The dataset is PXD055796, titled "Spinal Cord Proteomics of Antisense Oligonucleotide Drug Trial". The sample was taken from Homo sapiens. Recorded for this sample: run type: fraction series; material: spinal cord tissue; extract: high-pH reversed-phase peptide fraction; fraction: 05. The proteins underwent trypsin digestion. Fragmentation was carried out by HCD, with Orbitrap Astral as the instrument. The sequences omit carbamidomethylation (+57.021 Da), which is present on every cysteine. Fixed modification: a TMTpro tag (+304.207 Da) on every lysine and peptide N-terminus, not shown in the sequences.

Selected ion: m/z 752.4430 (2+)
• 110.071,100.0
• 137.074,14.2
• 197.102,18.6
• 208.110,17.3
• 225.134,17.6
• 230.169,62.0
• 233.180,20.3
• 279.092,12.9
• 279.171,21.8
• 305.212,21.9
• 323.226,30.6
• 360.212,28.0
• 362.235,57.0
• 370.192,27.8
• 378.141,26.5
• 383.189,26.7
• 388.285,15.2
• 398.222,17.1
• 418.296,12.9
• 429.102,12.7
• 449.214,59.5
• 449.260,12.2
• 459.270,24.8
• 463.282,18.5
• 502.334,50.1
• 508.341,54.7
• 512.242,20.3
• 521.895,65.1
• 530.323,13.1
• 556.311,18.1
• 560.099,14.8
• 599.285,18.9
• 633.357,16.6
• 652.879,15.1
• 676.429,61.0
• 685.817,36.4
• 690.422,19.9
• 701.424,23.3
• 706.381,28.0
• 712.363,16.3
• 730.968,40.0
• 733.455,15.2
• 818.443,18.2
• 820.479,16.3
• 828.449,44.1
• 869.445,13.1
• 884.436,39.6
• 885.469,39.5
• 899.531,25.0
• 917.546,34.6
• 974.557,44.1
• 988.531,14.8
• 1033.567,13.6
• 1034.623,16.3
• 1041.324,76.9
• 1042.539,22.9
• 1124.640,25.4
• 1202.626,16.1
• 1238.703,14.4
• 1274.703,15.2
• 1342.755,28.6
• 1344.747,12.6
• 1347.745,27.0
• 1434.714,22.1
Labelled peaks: 508.341: y2 +GK; 676.429: y4 +PA; 733.455: y5 +G; 820.479: y6 +S; 917.546: y7 +P; 459.270: y7²⁺; 974.557: y8 +G; 362.235: b1 +G; 530.323: b3 +PA; 828.449: b7; 899.531: y7-H2O; 1124.640: y10-H2O; 502.334: a3; 305.212: cleaved tag
Possible sequences:
- GPAGPSGPAGK - 99%
Calculated mass: 1502.8702 Da
Intensity explained: 27%
Bond coverage: 7 of 10
Species: Homo sapiens
Precursor neutral mass: 1502.871 Da
Stretches of unproven order: P2-A3, P8-A9, G10-K11